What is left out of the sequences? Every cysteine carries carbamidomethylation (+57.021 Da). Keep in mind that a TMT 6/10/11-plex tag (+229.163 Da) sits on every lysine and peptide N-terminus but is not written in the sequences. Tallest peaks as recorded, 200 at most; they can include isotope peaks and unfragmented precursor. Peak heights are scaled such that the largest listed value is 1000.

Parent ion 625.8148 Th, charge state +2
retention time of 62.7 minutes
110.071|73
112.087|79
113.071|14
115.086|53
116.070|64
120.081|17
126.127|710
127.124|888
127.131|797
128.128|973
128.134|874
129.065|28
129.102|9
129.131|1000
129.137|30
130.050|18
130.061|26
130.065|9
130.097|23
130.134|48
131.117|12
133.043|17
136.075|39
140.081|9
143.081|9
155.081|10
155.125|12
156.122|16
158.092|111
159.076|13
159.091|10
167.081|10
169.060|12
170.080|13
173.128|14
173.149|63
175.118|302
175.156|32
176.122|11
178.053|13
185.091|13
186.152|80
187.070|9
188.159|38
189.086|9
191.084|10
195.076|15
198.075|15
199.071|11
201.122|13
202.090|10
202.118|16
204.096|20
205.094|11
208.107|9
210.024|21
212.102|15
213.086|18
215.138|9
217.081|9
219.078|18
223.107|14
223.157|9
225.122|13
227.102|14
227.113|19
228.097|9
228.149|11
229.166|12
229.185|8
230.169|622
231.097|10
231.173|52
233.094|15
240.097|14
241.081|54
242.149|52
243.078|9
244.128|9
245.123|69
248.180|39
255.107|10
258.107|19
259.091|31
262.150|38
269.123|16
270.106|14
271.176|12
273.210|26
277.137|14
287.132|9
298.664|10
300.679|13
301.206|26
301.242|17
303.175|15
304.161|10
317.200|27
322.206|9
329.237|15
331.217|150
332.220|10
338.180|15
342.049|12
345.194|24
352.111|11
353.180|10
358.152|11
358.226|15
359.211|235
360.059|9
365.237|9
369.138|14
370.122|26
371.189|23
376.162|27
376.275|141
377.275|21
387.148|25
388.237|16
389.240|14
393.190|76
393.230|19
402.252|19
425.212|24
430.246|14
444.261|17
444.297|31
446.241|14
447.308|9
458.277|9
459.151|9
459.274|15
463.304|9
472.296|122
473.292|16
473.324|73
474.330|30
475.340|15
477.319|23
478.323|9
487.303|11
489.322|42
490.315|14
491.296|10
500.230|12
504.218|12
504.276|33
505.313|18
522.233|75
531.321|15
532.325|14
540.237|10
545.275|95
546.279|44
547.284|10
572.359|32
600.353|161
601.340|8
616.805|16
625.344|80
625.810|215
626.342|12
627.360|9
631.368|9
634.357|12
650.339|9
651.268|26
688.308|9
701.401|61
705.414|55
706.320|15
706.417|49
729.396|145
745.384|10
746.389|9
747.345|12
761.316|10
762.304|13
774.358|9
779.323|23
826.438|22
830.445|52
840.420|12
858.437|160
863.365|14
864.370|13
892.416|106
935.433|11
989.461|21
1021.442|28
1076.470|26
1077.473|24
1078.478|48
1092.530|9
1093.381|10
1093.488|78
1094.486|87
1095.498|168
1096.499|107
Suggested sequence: ELQEM(ox)EAR [65%]; alternatively ELQEEM(ox)AR [25%]
Interpreted peaks for the leading candidate: tag reporter = 129.13; tag reporter = 128.13; tag reporter = 127.12; tag reporter = 128.13; tag reporter = 127.13; tag reporter = 126.13; cleaved tag = 230.17; y1 = 175.12; b1 = 359.21; prec(2+) = 625.81; b3 = 600.35; a1 = 331.22; b4 = 729.40; b2 = 472.30; y1-NH3 = 158.09; y7 = 892.42; imm. R-NH3 = 112.09; y4 = 522.23; a4 = 701.40; cleaved tag iso1 = 231.17; tag reporter = 130.13; a3 = 572.36; a2 = 444.30; tag reporter = 129.14; y5 = 651.27; internal LQE = 371.19; prec-H2O(2+) = 616.81; y6-NH3 = 762.30; y4-H2O = 504.22; y1 iso1 = 176.12; internal LQE-H2O = 353.18; y6-H2O = 761.32; a1 iso1 = 332.22

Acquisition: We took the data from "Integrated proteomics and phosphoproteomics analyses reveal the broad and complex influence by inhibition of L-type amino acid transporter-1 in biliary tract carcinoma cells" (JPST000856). This sample is of Homo sapiens origin. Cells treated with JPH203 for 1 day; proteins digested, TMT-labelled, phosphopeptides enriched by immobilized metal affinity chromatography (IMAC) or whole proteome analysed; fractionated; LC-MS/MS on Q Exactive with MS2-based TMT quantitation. For digestion, trypsin was used. The mass spectrometer used for acquisition was Q Exactive.